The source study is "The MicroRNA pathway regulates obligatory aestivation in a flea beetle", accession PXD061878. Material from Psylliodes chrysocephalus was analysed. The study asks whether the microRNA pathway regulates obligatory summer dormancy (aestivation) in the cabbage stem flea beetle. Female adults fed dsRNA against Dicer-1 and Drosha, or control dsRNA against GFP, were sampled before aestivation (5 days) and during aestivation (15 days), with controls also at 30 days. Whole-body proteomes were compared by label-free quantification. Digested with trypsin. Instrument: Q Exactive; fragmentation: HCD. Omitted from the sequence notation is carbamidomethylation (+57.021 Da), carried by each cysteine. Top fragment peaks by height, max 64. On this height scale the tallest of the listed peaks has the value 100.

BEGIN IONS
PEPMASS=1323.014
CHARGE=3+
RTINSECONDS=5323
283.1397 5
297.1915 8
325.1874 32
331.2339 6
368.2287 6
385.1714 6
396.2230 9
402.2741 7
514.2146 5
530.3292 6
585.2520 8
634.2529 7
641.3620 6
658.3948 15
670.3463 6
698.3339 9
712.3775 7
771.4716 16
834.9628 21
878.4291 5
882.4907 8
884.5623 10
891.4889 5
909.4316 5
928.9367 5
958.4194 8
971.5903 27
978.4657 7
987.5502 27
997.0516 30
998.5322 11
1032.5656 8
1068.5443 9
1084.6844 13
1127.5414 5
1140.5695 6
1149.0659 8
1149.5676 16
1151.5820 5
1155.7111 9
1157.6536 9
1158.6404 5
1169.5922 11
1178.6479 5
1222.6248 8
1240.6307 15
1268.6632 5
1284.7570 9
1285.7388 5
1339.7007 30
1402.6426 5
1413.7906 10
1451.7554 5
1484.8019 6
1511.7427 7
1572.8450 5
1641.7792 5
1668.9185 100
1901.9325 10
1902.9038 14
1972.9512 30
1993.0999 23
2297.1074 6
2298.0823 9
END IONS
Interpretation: VIHTNFGLDATAVGDEGGFAPNIPSAEEALSLIQQAIAK picked at isotope +2 (prob. 99%)
Molecular formula: C176H278N46O58 | Theoretical neutral mass: 3964.0218 Da | Backbone bonds with an ion: 22 of 38 | Protein match: Enolase (PSYICH_LOCUS1962, A0A9P0CL10) | Location: 206-244 | Protein's organism: Psylliodes chrysocephalus
Ion assignments: [(283.1397, "int(APN)"), (325.1874, "int(PNI)"), (331.2339, "y3"), (385.1714, "int(PSAE)"), (396.2230, "int(APNI)"), (402.2741, "y4"), (514.2146, "int(PSAEE)"), (530.3292, "y5"), (585.2520, "int(PSAEEA)"), (641.3620, "y6-NH3"), (658.3948, "y6"), (670.3463, "b13++"), (712.3775, "b6"), (771.4716, "y7"), (834.9628, "y16++"), (882.4907, "b8"), (884.5623, "y8"), (891.4889, "y17++"), (971.5903, "y9"), (978.4657, "b20-NH3++"), (997.0516, "y19++"), (1032.5656, "y20++"), (1068.5443, "b10"), (1084.6844, "y10"), (1140.5695, "b23-NH3++"), (1149.0659, "b23++"), (1149.5676, "b23++ M+1"), (1151.5820, "b11-H2O"), (1155.7111, "y11"), (1169.5922, "b11"), (1222.6248, "b12-H2O"), (1240.6307, "b12"), (1284.7570, "y12"), (1339.7007, "b13"), (1413.7906, "y13"), (1511.7427, "b15"), (1668.9185, "y16"), (1901.9325, "b19"), (1972.9512, "b20"), (1993.0999, "y19"), (2297.1074, "b23")]